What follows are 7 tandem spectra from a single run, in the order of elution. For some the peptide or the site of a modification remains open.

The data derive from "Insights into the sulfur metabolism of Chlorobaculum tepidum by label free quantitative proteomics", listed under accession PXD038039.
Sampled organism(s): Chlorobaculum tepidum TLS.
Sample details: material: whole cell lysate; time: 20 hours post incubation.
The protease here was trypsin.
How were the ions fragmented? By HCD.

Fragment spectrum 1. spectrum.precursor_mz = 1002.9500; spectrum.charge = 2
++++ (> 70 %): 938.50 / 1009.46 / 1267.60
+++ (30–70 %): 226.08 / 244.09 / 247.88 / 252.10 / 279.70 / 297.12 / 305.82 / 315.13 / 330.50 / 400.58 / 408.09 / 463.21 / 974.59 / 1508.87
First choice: ENAVGGSFFSPQFSSNSDK (prob. 60%)
Precursor neutral mass: 2003.885 Da
Fragment ions:
mz,ion
226.08,b2-H2O
244.09,b2
297.12,b3-H2O
315.13,b3
463.21,y4
1009.46,y9

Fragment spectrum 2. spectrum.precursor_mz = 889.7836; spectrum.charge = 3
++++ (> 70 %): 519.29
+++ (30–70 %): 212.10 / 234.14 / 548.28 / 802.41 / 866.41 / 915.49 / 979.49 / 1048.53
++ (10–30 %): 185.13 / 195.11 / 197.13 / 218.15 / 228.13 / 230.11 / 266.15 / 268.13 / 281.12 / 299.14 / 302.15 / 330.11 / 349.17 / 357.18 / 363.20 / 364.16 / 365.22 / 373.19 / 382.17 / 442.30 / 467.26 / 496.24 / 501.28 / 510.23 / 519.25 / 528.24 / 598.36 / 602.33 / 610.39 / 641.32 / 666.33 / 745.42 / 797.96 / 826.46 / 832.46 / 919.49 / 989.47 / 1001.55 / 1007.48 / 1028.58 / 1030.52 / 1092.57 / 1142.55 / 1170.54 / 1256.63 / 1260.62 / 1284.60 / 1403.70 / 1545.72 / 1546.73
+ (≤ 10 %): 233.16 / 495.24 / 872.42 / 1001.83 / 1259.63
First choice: KEQVLFSSEPNSTQIIAEM[Oxidation]PGFAK (prob. 99%)
Intensity explained: 54% | Bond coverage: 13 of 23 | Precursor neutral mass: 2666.329 Da | Order not fixed by the main ion series: K1-L5, P10-N11, S12-Q14, A17-E18, P20-G21, A23-K24
Fragment ions:
mz,ion
218.15,y2
281.12,internal PNS-H2O
299.14,internal PNS
302.15,internal PGF
357.18,internal EQV
365.22,y3
373.19,internal PGFA
467.26,b4-H2O
519.29,y5
528.24,internal PNSTQ
598.36,b5
602.33,y6-CH4SO
641.32,internal PNSTQI
666.33,y6
745.42,b6
802.41,y8-CH4SO
832.46,b7
866.41,y8
915.49,y9-CH4SO
919.49,b8
979.49,y9
1028.58,y10-CH4SO
1030.52,b9-H2O
1048.53,b9
1092.57,y10
1259.63,b11
1260.62,b11 M+1

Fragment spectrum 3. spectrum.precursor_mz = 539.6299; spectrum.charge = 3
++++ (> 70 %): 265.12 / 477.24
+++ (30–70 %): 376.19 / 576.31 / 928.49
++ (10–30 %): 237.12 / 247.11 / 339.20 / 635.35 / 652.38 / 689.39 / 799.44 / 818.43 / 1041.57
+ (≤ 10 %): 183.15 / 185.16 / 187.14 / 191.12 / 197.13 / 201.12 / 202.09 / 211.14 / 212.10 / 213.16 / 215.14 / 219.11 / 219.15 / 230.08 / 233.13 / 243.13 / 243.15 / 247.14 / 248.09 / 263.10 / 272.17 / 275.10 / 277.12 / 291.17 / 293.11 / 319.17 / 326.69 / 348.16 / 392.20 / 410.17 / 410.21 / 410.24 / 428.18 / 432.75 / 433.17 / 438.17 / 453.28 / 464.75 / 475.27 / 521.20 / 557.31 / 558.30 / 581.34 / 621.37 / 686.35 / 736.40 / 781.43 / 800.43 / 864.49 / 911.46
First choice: KNPLQAFELVTGGSR (prob. 99%)
Intensity explained: 60% | Bond coverage: 10 of 14 | Precursor neutral mass: 1615.868 Da | Order not fixed by the main ion series: K1-N2, P3-L4, G13-R15
Fragment ions:
mz,ion
183.15,internal PL-CO
185.16,internal LV-CO
191.12,internal AF-CO
201.12,internal VT
211.14,internal PL
212.10,internal NP
213.16,internal LV
215.14,internal EL-CO
219.11,internal AF
243.13,internal EL
243.15,b2
277.12,internal FE
291.17,b5^2
319.17,y3
326.69,b6^2
339.20,internal PLQ
348.16,internal AFE
376.19,y4
410.24,internal PLQA
453.28,b4
464.75,b8^2
477.24,y5
557.31,internal PLQAF
558.30,y6-H2O
576.31,y6
581.34,b5
635.35,b6-NH3
652.38,b6
686.35,internal PLQAFE
689.39,y7
799.44,b7
800.43,y8-H2O
818.43,y8
911.46,b8-NH3
928.49,b8
1041.57,b9

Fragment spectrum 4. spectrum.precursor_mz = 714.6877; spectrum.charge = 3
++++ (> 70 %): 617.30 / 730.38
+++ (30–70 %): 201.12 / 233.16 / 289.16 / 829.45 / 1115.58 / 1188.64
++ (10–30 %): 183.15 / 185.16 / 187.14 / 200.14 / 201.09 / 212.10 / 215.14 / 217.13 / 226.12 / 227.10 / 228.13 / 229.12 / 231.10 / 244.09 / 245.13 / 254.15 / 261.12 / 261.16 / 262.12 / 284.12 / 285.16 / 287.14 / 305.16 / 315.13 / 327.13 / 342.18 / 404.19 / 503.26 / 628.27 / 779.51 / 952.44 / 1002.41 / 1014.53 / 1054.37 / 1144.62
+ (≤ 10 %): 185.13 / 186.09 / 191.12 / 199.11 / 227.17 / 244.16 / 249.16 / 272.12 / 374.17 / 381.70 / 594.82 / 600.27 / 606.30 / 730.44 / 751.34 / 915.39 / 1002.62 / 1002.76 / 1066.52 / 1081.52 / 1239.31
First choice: FLMETEYITGQVINVDGGR (prob. 99%)
Intensity explained: 44% | Bond coverage: 10 of 18 | Precursor neutral mass: 2141.041 Da | Order not fixed by the main ion series: F1-L2, M3-E6, Y7-I8, G10-Q11, G17-R19
Fragment ions:
mz,ion
233.16,a2
261.16,b2
272.12,internal VDG
285.16,internal GQV
287.14,internal TGQ
289.16,y3
374.17,internal LME
404.19,y4
503.26,y5
600.27,y6-NH3
617.30,y6
730.38,y7
751.34,b6
829.45,y8
1014.53,y10
1115.58,y11

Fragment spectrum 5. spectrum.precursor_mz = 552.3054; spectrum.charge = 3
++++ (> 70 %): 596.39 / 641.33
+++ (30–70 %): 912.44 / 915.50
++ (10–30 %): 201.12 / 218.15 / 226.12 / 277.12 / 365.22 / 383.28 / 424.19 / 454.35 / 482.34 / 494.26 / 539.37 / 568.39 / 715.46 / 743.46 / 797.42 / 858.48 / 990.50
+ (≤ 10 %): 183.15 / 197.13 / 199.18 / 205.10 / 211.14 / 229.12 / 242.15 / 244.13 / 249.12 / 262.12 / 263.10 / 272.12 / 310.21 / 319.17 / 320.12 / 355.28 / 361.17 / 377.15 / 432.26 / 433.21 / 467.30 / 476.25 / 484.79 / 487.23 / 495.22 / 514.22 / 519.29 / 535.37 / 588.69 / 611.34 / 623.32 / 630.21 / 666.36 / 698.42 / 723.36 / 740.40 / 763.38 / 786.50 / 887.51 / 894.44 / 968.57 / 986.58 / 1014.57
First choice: RLIVGGFDGVFEFAK (prob. 99%)
Intensity explained: 83% | Bond coverage: 11 of 14 | Precursor neutral mass: 1653.894 Da | Order not fixed by the main ion series: R1-I3, A14-K15
Fragment ions:
mz,ion
201.12,y2-NH3
205.10,internal GF
218.15,y2
249.12,internal FE-CO
262.12,internal GGF
263.10,internal FD
272.12,internal DGV
277.12,internal FE
320.12,internal GFD
355.28,a3
365.22,y3
377.15,internal GGFD
383.28,b3
424.19,internal FEF
433.21,internal GVFE
454.35,a4
476.25,y4-H2O
482.34,b4
494.26,y4
495.22,internal FEFA
539.37,b5
568.39,a6
596.39,b6
623.32,y5-H2O
641.33,y5
715.46,a7
740.40,y6
743.46,b7
797.42,y7
858.48,b8
887.51,a9
912.44,y8
915.50,b9
986.58,a10
1014.57,b10

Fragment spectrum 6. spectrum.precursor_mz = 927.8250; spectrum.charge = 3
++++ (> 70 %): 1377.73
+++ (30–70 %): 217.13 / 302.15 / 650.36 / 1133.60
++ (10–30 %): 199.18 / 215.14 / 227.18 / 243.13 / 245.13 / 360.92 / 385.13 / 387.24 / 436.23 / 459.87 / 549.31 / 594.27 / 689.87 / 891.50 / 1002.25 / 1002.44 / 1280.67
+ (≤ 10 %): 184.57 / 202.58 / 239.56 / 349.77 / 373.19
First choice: LLEVTEAYAPFGLPFGGQQITIFNR (prob. 90%)
Intensity explained: 74% | Bond coverage: 8 of 24 | Precursor neutral mass: 2780.453 Da | Order not fixed by the main ion series: E3-L13, G16-Q18, Q19-I20, F23-R25
Fragment ions:
mz,ion
199.18,a2
215.14,internal IT
217.13,internal PF-CO
227.18,b2
243.13,internal LE
245.13,internal PF
302.15,internal PFG
436.23,y3
549.31,y4
650.36,y5
891.50,y7
1133.60,y10
1280.67,y11
1377.73,y12

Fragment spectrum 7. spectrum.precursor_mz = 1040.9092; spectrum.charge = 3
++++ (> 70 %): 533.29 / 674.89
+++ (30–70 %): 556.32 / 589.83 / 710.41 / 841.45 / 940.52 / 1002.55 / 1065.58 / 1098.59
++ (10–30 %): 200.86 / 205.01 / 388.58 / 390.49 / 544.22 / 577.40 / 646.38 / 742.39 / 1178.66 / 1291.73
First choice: HLIM[Oxidation]PATTIALLGAIEALLSAVVADGM[Oxidation]IGAR (prob. 60%)
Precursor neutral mass: 3119.706 Da
Fragment ions:
mz,ion
533.29,b10^2
556.32,y6-CH4SO
589.83,b11^2
646.38,b12^2
674.89,b13^2
710.41,b14^2
742.39,y8-CH4SO
841.45,y9-CH4SO
940.52,y10-CH4SO
1065.58,b10
1098.59,y12-CH4SO
1178.66,b11
1291.73,b12